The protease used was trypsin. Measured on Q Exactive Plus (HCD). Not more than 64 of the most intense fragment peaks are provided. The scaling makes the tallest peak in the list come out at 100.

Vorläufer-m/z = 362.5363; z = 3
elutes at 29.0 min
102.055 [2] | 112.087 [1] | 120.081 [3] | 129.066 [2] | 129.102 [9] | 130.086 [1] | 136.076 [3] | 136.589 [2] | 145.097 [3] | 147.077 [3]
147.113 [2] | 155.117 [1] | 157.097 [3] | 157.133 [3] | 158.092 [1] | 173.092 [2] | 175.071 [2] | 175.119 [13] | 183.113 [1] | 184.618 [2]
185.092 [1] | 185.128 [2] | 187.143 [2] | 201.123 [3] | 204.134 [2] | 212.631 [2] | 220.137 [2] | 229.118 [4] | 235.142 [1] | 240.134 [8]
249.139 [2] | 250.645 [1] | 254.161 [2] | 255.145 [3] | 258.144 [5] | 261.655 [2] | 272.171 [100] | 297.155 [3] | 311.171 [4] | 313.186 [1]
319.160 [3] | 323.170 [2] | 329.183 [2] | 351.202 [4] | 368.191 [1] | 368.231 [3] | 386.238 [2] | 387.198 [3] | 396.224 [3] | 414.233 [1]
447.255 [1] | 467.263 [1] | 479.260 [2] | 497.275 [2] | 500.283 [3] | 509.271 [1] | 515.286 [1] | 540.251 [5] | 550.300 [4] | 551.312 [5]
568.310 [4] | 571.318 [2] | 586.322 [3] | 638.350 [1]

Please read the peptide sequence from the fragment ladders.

A neutral mass of 1084.587 Da follows from the precursor at m/z 362.5363 with charge 3+.

y series, C-terminal end first, starting from the mass of water plus a proton (19.018):
y1 175.119: +156.101 = R
y2 272.171: +97.052 = P
y3 387.198: +115.027 = D
y4 500.283: +113.085 = L/I
y5 571.318: +71.035 = A
Spacing between the final y ion and MH+: 514.28 = a stretch of undetermined residues

Starting from a proton (1.007), the b series reads from the N-terminus:
b2 258.144: +257.137 = perhaps E + K, or R + T (order unknown)
b 414.233: +156.089 = perhaps R, or G + V (order unknown)
b 515.286: +101.053 = T
b 586.322: +71.036 = A

Combined: [257.137 Da][156.089 Da]TALDPR. These steps give only the mass of each gap. Any L could be I.

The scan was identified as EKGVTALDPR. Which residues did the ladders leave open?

- EK: calculated 257.138, observed 257.137
- GV: calculated 156.090, observed 156.089
Peptide mass: 1084.588 Da (calculated).

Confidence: almost certain, 99%
Fragment assignments: y(2) = 272.171 | y(1) = 175.119 | GV-28 internal = 129.102 | b(2)-18 = 240.134 | b(2) = 258.144 | b(6)-18 = 568.310 | LD internal = 229.118 | GV internal = 157.097 | AL-28 internal = 157.133 | b(6) = 586.322 | y(3) = 387.198 | y(2)-17 = 255.145 | b(4)-18 = 396.224 | TA-28 internal = 145.097 | y(4) = 500.283 | VT internal = 201.123 | b(3)-18 = 297.155 | b(5)-18 = 497.275 | y(5) = 571.318 | GVTA internal = 329.183 | a(1) = 102.055 | b(5)-18^2 = 249.139 | TA internal = 173.092 | y(2)^2 = 136.589 | AL internal = 185.128 | y(2)-18 = 254.161 | a(4) = 386.238 | y(4)^2 = 250.645 | imm(R-17) = 112.087 | y(1)-17 = 158.092 | VT-18 internal = 183.113 | b(4) = 414.233 | b(5) = 515.286